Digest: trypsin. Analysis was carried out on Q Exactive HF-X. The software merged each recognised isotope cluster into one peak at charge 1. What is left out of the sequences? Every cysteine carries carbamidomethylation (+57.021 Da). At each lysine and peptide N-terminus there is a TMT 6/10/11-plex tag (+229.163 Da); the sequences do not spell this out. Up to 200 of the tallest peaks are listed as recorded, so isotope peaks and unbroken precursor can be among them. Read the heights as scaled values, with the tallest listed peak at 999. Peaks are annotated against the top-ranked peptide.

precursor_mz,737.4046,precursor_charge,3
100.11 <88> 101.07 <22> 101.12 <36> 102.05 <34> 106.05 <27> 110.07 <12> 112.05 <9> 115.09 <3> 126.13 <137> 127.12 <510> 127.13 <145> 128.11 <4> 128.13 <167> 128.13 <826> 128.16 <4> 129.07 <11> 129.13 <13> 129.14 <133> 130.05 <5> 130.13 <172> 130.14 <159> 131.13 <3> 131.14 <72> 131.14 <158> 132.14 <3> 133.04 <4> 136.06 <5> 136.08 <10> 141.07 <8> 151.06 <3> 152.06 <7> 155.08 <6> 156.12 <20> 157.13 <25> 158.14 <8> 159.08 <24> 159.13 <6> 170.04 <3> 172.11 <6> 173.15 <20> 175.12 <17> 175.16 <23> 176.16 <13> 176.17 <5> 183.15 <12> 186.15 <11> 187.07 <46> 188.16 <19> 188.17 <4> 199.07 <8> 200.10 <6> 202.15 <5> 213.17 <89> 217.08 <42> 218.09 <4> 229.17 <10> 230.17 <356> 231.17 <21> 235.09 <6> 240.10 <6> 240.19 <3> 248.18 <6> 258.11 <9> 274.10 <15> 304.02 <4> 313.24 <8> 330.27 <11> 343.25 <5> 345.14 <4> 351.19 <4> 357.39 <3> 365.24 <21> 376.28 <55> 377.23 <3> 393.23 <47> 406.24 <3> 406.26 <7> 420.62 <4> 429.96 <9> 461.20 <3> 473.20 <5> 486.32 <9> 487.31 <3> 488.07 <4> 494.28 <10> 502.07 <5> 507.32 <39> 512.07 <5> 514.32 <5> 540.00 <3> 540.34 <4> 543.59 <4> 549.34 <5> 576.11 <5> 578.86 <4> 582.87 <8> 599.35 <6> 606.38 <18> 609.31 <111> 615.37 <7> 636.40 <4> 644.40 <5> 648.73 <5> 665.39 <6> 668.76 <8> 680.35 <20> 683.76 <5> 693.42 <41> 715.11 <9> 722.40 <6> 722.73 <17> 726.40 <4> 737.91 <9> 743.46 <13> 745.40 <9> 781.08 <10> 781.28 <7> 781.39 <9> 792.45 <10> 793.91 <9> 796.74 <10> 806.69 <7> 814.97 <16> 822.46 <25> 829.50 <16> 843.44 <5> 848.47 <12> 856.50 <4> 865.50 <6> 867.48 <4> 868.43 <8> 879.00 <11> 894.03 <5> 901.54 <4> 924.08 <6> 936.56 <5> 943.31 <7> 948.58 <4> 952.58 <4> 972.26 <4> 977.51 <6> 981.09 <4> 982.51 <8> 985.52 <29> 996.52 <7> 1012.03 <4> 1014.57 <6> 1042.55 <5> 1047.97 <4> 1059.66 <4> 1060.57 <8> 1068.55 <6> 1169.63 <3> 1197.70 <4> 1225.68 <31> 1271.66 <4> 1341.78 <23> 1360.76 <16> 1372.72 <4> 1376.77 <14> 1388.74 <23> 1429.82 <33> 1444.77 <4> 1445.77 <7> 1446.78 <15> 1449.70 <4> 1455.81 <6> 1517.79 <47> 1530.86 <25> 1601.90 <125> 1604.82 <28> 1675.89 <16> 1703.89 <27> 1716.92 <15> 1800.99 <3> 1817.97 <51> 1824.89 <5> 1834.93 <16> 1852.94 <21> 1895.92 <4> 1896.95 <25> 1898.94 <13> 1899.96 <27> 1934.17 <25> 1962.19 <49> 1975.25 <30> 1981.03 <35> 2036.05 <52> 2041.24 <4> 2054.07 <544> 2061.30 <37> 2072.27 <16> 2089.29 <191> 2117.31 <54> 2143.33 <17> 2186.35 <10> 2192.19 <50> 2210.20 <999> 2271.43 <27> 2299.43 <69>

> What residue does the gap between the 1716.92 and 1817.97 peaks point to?
The observed gap, 101.05, agrees with the residue mass of threonine (T), 101.05.

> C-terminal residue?
K = lysine.

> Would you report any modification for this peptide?
No reportable modification.

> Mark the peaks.
y1+ +K at 376.28, y2+ +M at 507.32, y3+ +V at 606.38, y4+ +S at 693.42, y5+ +E at 822.46, y6+ +Y at 985.52, y8+ +SK at 1429.82, y9+ +T at 1530.86, y10+ +A at 1601.90, y11+ +D at 1716.92, y12+ +T at 1817.97, b1+ +Y at 393.23, b2+ +T at 494.28, b3+ +D at 609.31, b4+ +A at 680.35, b5+ +T at 781.39, b6+ +S at 868.43, b7+ +K at 1225.68, b8+ +Y at 1388.74, b9+ +E at 1517.79, b10+ +S at 1604.82, b11+ +V at 1703.89, b12+ +M at 1834.93, y10-H2O++ at 792.45, b10-H2O++ at 793.91, b11-H2O++ at 843.44, a1+ at 365.24, a8+ at 1360.76, a11+ at 1675.89, p+ at 2210.20, immonium E at 102.05, immonium Y at 136.08, intact tag at 230.17, reporter at 126.13, reporter at 127.12, reporter at 127.13, reporter at 128.13, reporter at 128.13, reporter at 129.13, reporter at 129.14, reporter at 130.13, reporter at 130.14, reporter at 131.13, reporter at 131.14, reporter at 131.14, reporter isotope at 132.14, intact tag isotope at 231.17

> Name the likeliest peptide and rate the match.
YTDATSKYESVMK
Assignment confidence: very strong
Runners-up: none close